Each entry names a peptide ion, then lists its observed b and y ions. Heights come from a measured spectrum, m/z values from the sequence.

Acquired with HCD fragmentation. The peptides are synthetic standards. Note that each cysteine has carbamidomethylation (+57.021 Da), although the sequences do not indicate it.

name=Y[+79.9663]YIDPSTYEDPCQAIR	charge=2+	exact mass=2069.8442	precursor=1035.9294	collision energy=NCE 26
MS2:
  175.119 (13) y(1)
  288.203 (3) y(2)
  359.240 (6) y(3)
  407.100 (76) b(2)
  487.299 (2) y(4)
  520.184 (33) b(3)
  635.211 (88) b(4)
  718.827 (24) y(12)²⁺
  732.264 (2) b(5)
  744.382 (73) y(6)
  776.341 (8) y(13)²⁺
  819.296 (3) b(6)
  832.883 (3) y(14)²⁺
  859.409 (21) y(7)
  920.344 (9) b(7)
  988.452 (21) y(8)
  1083.407 (8) b(8)
  1151.515 (28) y(9)
  1212.450 (9) b(9)
  1252.563 (15) y(10)
  1327.477 (13) b(10)
  1339.595 (8) y(11)
  1436.647 (100) y(12)
  1551.674 (30) y(13)
  1664.758 (11) y(14)

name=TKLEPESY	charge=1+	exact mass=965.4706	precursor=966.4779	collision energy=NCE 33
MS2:
  182.081 (9) y(1)
  230.150 (21) b(2)
  269.113 (12) y(2)
  343.234 (15) b(3)
  398.156 (3) y(3)
  472.277 (47) b(4)
  495.209 (100) y(4)
  569.329 (5) b(5)
  624.251 (4) y(5)
  698.372 (8) b(6)
  785.404 (6) b(7)

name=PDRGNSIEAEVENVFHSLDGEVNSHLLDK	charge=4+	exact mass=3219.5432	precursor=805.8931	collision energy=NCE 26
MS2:
  147.113 (11) y(1)
  435.209 (56) b(8)²⁺
  463.259 (22) y(8)²⁺
  470.728 (56) b(9)²⁺
  535.249 (100) b(10)²⁺
  556.291 (33) y(10)²⁺
  584.783 (33) b(11)²⁺
  627.284 (22) b(6)
  641.990 (11) y(17)³⁺
  649.305 (22) b(12)²⁺
  706.326 (22) b(13)²⁺
  712.399 (22) y(6)
  718.027 (11) y(19)³⁺
  740.369 (33) b(7)
  755.860 (22) b(14)²⁺
  766.021 (11) b(21)³⁺
  782.392 (33) y(14)²⁺
  784.720 (22) y(21)³⁺
  826.442 (44) y(7)
  855.926 (56) y(15)²⁺
  869.411 (33) b(8)
  925.510 (22) y(8)
  940.448 (11) b(9)
  941.440 (22) b(17)²⁺
  949.450 (11) b(26)³⁺
  962.482 (44) y(17)²⁺
  987.144 (22) b(27)³⁺
  1025.487 (22) b(28)³⁺
  1027.003 (89) y(18)²⁺
  1055.495 (33) b(19)²⁺
  1069.491 (33) b(10)
  1076.537 (56) y(19)²⁺
  1084.006 (11) b(20)²⁺
  1111.574 (11) y(10)
  1141.058 (22) y(20)²⁺
  1148.527 (44) b(21)²⁺
  1176.577 (44) y(21)²⁺
  1226.601 (11) y(11)
  1241.098 (33) y(22)²⁺

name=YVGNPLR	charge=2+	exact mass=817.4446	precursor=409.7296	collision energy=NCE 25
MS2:
  175.119 (3) y(1)
  263.139 (13) b(2)
  320.160 (1) b(3)
  385.256 (9) y(3)
  499.299 (3) y(4)
  556.320 (100) y(5)
  655.389 (15) y(6)

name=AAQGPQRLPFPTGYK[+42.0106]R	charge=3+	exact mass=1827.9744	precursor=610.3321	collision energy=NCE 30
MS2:
  143.081 (8) b(2)
  175.119 (2) y(1)
  271.140 (5) b(3)
  328.162 (4) b(4)
  355.191 (3) b(7)²⁺
  382.208 (30) y(6)²⁺
  411.733 (5) b(8)²⁺
  460.259 (7) b(9)²⁺
  508.288 (2) y(3)
  533.793 (3) b(10)²⁺
  565.309 (11) y(4)
  638.862 (5) y(10)²⁺
  666.357 (16) y(5)
  702.891 (1) y(11)²⁺
  709.374 (3) b(7)
  751.417 (44) y(12)²⁺
  763.410 (60) y(6)
  779.928 (100) y(13)²⁺
  822.458 (9) b(8)
  843.957 (17) y(14)²⁺
  879.476 (2) y(15)²⁺
  910.478 (8) y(7)
  1007.531 (12) y(8)
  1066.579 (14) b(10)
  1120.615 (2) y(9)

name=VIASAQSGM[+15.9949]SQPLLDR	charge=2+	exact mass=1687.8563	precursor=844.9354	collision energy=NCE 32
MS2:
  175.119 (25) y(1)
  213.160 (59) b(2)
  284.197 (20) b(3)
  290.146 (23) y(2)
  371.229 (10) b(4)
  403.230 (21) y(3)
  442.266 (5) b(5)
  516.314 (4) y(4)
  570.325 (5) b(6)
  613.367 (100) y(5)
  624.306 (3) y(11)²⁺
  657.357 (3) b(7)
  659.825 (1) y(12)²⁺
  714.378 (1) b(8)
  738.859 (2) y(14)²⁺
  741.425 (12) y(6)
  828.457 (25) y(7)
  861.413 (2) b(9)
  975.493 (7) y(8)
  1032.514 (30) y(9)
  1076.504 (2) b(11)
  1119.546 (46) y(10)
  1247.605 (21) y(11)
  1318.642 (11) y(12)
  1405.674 (11) y(13)
  1476.711 (13) y(14)

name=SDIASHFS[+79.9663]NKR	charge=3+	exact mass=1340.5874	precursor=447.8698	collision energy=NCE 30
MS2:
  175.119 (94) y(1)
  203.066 (87) b(2)
  316.150 (22) b(3)
  434.695 (43) y(6)²⁺
  478.211 (37) y(7)²⁺
  513.729 (100) y(8)²⁺
  570.271 (60) y(9)²⁺
  731.324 (16) y(5)